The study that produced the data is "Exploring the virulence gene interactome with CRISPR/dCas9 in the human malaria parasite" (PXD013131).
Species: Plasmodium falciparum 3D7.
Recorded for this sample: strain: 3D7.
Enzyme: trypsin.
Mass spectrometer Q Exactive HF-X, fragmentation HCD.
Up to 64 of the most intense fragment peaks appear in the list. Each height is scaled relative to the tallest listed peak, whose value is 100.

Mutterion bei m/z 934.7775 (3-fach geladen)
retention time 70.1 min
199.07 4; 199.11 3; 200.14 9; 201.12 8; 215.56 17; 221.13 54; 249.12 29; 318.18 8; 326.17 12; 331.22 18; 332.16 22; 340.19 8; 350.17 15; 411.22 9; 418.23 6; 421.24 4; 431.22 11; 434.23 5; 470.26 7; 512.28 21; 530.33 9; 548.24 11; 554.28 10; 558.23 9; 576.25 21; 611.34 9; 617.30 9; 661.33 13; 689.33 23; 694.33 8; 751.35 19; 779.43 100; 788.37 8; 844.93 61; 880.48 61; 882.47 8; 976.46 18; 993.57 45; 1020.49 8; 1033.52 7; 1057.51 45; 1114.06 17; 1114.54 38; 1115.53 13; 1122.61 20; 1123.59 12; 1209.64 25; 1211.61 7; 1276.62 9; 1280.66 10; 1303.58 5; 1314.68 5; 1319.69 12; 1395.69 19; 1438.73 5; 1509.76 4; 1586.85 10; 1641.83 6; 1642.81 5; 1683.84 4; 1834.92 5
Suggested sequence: YSTSHIYFDPTVASYAYYNLDRR
Conf.: probable, 90%
Monoisotopic mass: 2801.3085 Da
Mass error: +0.8 ppm
Cleavages seen: 6 of 22
Protein's organism: Plasmodium falciparum
Order not shown by the fragments: Y1-S2, T3-H5, Y7-D9, P10-S14, Y15-D21
Assignments:
* 331.22 = y2
* 558.23 = b5-H2O
* 576.25 = b5
* 617.30 = y9++
* 661.33 = a6
* 689.33 = b6
* 844.93 = y14++
* 1057.51 = y17++
* 1114.06 = y18++
* 1276.62 = y21++